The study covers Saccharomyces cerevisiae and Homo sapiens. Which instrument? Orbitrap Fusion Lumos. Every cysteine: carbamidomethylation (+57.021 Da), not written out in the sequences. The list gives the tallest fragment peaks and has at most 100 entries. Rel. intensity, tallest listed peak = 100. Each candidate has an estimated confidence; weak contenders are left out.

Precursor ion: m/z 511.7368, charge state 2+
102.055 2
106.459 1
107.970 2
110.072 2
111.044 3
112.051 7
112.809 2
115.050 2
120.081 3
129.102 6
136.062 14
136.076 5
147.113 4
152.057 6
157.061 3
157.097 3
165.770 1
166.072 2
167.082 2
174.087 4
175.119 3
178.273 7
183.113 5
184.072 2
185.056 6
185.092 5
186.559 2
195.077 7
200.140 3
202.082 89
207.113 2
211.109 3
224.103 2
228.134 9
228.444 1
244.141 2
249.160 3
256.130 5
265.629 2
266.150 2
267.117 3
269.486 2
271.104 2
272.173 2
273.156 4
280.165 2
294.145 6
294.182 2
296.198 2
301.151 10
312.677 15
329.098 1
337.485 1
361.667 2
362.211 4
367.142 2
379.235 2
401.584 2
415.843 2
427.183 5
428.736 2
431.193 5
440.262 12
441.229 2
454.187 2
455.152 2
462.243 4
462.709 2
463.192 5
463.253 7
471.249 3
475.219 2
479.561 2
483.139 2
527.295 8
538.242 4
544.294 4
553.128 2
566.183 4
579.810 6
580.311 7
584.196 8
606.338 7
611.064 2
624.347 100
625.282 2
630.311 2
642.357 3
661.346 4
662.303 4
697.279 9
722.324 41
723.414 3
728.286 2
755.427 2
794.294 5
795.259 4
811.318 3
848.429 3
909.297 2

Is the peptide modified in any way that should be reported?
Reportable modification: yes; phosphorylation on S8.

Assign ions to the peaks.
175.12 is y(1) | 538.24 is y(4) | 722.32 is y(6) | 361.67 is y(6)++ | 202.08 is b(2) | 301.15 is b(3) | 244.14 is y(2)-H3PO4 | 440.26 is y(4)-H3PO4 | 527.30 is y(5)-H3PO4 | 624.35 is y(6)-H3PO4 | 312.68 is y(6)-H3PO4++ | 723.41 is y(7)-H3PO4 | 362.21 is y(7)-H3PO4++ | 184.07 is b(2)-H2O | 185.06 is b(2)-NH3 | 174.09 is a(2) | 273.16 is a(3) | 157.10 is internal PS-CO | 167.08 is internal PS-H2O | 185.09 is internal PS

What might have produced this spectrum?
SNVPSPVS[+79.9663]R, highly likely, 95%

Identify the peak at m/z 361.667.
Ion: y(6)++. m/z: 361.667. Corresponds to the last 6 residues (PSPVSR), charge 2+.

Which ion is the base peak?
m/z 624.347 is y(6)-H3PO4: the last 6 residues (PSPVSR), charge 1+ after loss of phosphoric acid.